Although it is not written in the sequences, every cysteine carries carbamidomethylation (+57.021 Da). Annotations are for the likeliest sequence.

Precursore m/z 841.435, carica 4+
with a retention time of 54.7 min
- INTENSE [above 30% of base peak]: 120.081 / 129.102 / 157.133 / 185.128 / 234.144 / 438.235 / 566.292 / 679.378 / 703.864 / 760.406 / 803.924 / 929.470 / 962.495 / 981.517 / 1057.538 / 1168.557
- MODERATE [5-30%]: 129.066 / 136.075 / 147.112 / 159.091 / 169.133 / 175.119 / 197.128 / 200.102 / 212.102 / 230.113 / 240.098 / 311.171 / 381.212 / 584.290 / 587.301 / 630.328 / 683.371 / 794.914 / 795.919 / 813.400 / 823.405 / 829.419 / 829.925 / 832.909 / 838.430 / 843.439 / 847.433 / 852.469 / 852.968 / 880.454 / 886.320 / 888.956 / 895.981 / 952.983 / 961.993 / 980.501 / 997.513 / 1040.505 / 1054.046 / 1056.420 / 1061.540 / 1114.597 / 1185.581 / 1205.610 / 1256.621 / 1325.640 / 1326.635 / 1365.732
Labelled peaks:
147.112: y1+
234.144: y2+
381.212: y3+
438.235: y4+
566.292: y5+
679.378: y6+
929.470: y8+
1057.538: y9+
1185.581: y10+
1256.621: y11+
185.128: b2+
795.919: b14++
852.469: b15++
895.981: b16++
1054.046: b19++
129.102: y1-H2O+
1040.505: y9-NH3+
1168.557: y10-NH3+
584.290: y10-H2O++
981.517: b18-NH3++
157.133: a2+
169.133: internal PV-CO
197.128: internal PV
200.102: internal QA
212.102: internal TQ-H2O
230.113: internal TQ
311.171: internal PVN
120.081: imm. F
136.075: imm. Y
852.968: b15++ isotope
Possible sequences:
- AIPVNKPGRFESFFLSSTQAQQSYLQGFSK	probable
Monoisotopic mass: 3361.7095 Da
Observed mass: 3361.711 Da
Termini: one end was not made by the enzyme
Residues the ladder does not order: A1-I2, P3-F14, S17-Q19, S23-Y24

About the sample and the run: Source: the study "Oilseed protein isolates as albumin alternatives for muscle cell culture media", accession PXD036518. Recorded for this sample: organism: Glycine max; material: soybean protein isolate; extract: alkaline extraction, acid precipitation, soluble at pH 7.2, ultrafiltration 3 kDa. The peptides come from proteins digested with trypsin. Acquisition: HCD on Orbitrap Exploris 480.